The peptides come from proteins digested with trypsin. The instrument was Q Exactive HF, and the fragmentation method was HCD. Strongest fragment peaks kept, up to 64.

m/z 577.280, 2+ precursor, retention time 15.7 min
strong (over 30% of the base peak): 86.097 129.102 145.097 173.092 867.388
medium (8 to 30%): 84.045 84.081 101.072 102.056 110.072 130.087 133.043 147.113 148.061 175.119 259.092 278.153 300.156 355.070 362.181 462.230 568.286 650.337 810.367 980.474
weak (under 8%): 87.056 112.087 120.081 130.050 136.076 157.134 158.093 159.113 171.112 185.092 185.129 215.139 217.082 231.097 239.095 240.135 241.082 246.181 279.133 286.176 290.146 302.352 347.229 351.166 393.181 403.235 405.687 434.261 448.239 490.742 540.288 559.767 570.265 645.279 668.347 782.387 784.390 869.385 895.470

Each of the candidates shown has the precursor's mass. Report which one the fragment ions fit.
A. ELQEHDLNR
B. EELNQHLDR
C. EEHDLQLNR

Option: B; peptide: EELNQHLDR. Count of matched b and y ions: 1 for A, 8 for B and 4 for C.

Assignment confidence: 0.90
Matched peaks: y1 at 175.119, y2 at 290.146, y4 at 540.288, y5 at 668.347, y6 at 782.387, y7 at 895.470, y7++ at 448.239, b2 at 259.092, y1-NH3 at 158.093, y5-H2O at 650.337, b2-H2O at 241.082, a1 at 102.056, a2 at 231.097, imm. E-H2O at 84.045, imm. L/I at 86.097, imm. N at 87.056, imm. Q at 101.072, imm. H at 110.072, imm. R-NH3 at 112.087
Further peaks fit a co-eluting peptide: TAIGC[Carbamidomethyl]SESTVK (2+, m/z 576.78): y1 at 147.113, b2 at 173.092, y2 at 246.181, b3 at 286.176, y3 at 347.229, y4 at 434.261, y7 at 810.367, y8 at 867.388, y9 at 980.474